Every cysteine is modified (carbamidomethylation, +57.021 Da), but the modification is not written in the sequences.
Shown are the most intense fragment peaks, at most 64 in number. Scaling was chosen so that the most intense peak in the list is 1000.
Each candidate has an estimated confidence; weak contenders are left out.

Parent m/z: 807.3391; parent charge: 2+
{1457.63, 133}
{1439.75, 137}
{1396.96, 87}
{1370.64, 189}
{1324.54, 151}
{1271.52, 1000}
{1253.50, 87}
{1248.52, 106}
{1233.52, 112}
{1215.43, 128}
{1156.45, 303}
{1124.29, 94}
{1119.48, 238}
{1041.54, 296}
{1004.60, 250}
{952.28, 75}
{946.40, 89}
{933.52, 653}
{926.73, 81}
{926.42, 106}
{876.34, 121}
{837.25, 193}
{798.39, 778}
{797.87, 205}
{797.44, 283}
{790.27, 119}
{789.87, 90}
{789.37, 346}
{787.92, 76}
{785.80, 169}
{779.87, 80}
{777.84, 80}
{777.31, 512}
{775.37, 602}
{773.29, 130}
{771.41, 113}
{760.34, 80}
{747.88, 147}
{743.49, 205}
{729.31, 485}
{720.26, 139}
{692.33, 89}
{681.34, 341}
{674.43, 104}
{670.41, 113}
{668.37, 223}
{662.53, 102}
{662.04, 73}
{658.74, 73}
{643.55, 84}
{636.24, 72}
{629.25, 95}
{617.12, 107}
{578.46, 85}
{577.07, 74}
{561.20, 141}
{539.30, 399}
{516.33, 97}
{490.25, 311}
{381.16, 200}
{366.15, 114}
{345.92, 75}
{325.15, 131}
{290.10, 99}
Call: M(+15.99)AM(+15.99)EDAGVDTASIDR
ID confidence: 99%
PTMs: oxidation on M1 and oxidation on M3
Molecular formula: C62H104N18O28S2
Theoretical neutral mass: 1612.6709 Da
Mass error: -4.5 ppm
Matched intensity: 37%
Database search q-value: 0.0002
Protein match: 3-oxoacyl-[acyl-carrier-protein] synthase (AB1Y20_011575, A0AB34IGA7)
Protein's organism: Prymnesium parvum
Neutral mass: 1612.664 Da
Order not fixed by the main ion series: M1-M3, S12-I13
Marked peaks: 798.39 -> p-18^2, 933.52 -> y_9, 777.31 -> y_7, 681.34 -> b_6, 490.25 -> y_4, 1004.60 -> y_10, 1119.48 -> y_11, 837.25 -> b_8, 1324.54 -> b_13, 561.20 -> y_5, 720.26 -> b_7-18, 1439.75 -> b_14, 876.34 -> y_8, 366.15 -> b_3, 1248.52 -> y_12, 662.53 -> y_6, 290.10 -> y_2, 1124.29 -> b_11, 760.34 -> y_7-17, 952.28 -> b_9

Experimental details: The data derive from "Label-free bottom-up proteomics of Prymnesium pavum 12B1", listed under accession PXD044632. The sample was obtained from Prymnesium parvum. Experimental condition: strain: 12B1; material: lyophilized cell pellet; extract: tryptic peptides (urea/SDS lysate). Protein digestion was performed with trypsin. The fragmentation method was CID, and the measurements were made on Orbitrap Fusion. The fragment scans are low resolution (about ±0.5 m/z).